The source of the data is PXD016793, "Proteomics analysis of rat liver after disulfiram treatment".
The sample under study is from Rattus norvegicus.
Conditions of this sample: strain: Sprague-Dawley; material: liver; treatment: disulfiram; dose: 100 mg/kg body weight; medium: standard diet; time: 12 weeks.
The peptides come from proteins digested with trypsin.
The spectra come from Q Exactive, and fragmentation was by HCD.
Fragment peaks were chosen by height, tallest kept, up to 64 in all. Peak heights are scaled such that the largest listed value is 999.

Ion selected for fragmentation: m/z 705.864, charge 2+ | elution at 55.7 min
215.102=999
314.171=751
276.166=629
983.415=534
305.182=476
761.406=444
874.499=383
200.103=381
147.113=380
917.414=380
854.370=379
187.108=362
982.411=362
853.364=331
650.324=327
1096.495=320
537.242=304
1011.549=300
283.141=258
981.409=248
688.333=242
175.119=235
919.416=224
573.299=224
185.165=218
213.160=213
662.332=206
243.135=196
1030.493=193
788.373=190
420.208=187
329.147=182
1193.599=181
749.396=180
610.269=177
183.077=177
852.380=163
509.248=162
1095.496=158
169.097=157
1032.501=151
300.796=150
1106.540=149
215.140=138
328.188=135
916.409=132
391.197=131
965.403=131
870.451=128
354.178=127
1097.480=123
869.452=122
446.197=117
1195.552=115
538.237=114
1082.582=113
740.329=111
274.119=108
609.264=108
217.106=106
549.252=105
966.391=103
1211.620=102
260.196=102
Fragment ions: 147.113 (y1) | 305.182 (y3) | 420.208 (y4) | 549.252 (y5) | 662.332 (y6) | 761.406 (y7) | 874.499 (y8) | 1011.549 (y9) | 1082.582 (y10) | 1211.620 (y11) | 200.103 (b2) | 329.147 (b3) | 537.242 (b5) | 650.324 (b6) | 749.396 (b7) | 1106.540 (b10) | 183.077 (b2-NH3) | 509.248 (a5)
Candidate: AQT(+27.99)AHIVLEDGTK, 0.90
Theoretical neutral mass: 1409.7151 Da; Intensity explained: 30%; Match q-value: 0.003; Protein: Carbamoyl-phosphate synthase [ammonia], mitochondrial (Cps1, P07756); Species: Rattus norvegicus; Neutral mass: 1409.713 Da; Stretches of unproven order: A1-Q2, G11-T12